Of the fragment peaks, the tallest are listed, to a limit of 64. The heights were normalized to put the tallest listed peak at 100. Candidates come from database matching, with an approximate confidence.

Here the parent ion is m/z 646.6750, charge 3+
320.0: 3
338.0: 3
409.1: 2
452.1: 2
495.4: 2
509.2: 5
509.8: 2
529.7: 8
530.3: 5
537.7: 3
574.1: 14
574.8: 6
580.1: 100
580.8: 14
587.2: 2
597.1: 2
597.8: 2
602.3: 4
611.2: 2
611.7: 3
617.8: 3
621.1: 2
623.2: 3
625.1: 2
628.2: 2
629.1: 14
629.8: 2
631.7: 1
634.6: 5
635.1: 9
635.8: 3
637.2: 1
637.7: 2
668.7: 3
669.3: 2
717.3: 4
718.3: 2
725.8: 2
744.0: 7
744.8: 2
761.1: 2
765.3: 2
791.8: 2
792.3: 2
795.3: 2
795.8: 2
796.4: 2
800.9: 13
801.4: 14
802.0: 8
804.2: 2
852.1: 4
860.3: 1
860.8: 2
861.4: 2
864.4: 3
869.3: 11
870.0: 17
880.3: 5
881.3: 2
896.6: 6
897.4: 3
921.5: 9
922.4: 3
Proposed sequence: SLHNSIIDHGFDIASLAK
How sure: 99%
Precursor mass error: +1.3 ppm | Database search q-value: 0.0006 | Order not fixed by the main ion series: S1-L2, N4-I7, I13-A17
Ions assigned: 338.0 = b3 | 509.2 = b9^2 | 529.7 = y10^2 | 537.7 = b10^2 | 580.1 = y16^3 | 587.2 = y11^2 | 602.3 = y6 | 611.2 = b11^2 | 668.7 = b12^2 | 717.3 = y7 | 718.3 = y7 M+1 | 801.4 = y15^2 | 864.4 = y8 | 869.3 = y16^2 | 880.3 = b8 | 881.3 = b8 M+1 | 896.6 = b17^2 | 921.5 = y9 | 922.4 = y9 M+1

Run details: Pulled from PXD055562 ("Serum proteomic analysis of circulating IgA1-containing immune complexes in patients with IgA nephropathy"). Recorded for this sample: organism: Homo sapiens; material: blood serum; extract: polymeric IgA1 fraction. Proteolysis was carried out with trypsin. Tandem mass spectra were obtained on LTQ Orbitrap Velos. Fragment tolerance: 0.5 m/z.